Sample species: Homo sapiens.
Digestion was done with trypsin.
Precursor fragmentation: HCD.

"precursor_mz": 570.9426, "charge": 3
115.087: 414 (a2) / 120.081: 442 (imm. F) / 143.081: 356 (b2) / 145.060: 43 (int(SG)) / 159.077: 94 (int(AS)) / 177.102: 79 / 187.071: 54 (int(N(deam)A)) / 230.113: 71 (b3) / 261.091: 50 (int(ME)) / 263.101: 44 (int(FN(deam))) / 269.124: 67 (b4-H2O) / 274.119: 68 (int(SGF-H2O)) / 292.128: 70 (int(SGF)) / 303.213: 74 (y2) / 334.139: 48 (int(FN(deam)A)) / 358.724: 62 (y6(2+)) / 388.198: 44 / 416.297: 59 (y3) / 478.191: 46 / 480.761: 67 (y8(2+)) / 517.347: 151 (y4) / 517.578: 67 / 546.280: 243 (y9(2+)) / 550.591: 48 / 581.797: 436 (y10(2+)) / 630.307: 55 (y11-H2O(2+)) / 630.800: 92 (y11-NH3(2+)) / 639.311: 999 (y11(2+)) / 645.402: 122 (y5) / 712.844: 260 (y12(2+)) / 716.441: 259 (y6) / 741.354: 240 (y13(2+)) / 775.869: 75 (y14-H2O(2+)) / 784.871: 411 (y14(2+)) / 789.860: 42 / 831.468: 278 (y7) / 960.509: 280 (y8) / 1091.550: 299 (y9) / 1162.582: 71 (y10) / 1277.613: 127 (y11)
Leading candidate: AASGFN(deam)AMEDAQTLRK, probability 99%
Modified residues: deamidation on N6
Error: +1.0 ppm
Source protein: Annexin A4 (ANXA4, P09525)
Location: 10-25
Order not shown by the fragments: R15-K16